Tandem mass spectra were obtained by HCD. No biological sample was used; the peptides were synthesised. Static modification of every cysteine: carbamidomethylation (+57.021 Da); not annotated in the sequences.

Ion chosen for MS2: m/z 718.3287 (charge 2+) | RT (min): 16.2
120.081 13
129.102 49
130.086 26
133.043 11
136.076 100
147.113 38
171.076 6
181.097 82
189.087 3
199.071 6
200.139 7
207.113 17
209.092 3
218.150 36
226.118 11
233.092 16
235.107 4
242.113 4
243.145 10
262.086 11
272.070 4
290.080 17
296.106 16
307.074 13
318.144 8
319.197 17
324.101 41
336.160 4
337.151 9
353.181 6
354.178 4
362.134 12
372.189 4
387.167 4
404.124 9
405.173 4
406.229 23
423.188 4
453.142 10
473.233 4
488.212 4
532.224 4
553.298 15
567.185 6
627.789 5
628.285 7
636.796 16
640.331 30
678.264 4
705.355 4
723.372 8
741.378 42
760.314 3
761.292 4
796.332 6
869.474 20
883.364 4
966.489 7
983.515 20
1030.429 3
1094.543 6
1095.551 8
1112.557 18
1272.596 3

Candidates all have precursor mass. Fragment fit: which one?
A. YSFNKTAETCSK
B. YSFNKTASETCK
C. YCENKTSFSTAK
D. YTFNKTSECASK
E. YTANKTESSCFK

Choose C, YCENKTSFSTAK.

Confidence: very high, 99%
Fragment assignments: 136.076 (immonium Y); 129.102 (y(1)-H2O+); 741.378 (y(7)+); 324.101 (b(2)+); 147.113 (y(1)+); 218.150 (y(2)+); 640.331 (y(6)+); 130.086 (y(1)-NH3+); 406.229 (y(4)+); 869.474 (y(8)+); 983.515 (y(9)+); 1112.557 (y(10)+); 290.080 (internal-CE); 319.197 (y(3)+); 207.113 (internal-SF-CO); 636.796 (y(11)++); 296.106 (a(2)+); 553.298 (y(5)+); 120.081 (immonium F); 262.086 (internal-CE-CO); 133.043 (immonium C(cam)); 453.142 (b(3)+); 243.145 (internal-NK); 404.124 (internal-CEN); 723.372 (y(7)-H2O+); 1095.551 (y(10)-H2O+ M+1); 966.489 (y(9)-NH3+); 200.139 (y(2)-H2O+); 628.285 (y(11)-NH3++); 567.185 (b(4)+); 1094.543 (y(10)-H2O+); 171.076 (internal-TS-H2O); 796.332 (b(6)+); 627.789 (y(11)-H2O++); 235.107 (internal-SF); 272.070 (internal-CE-H2O); 372.189 (internal-ENK); 354.178 (internal-ENK-H2O); 423.188 (internal-TSFS); 473.233 (internal-ENKT); 883.364 (b(7)+); 189.087 (internal-TS); 1030.429 (b(8)+); 1272.596 (y(11)+)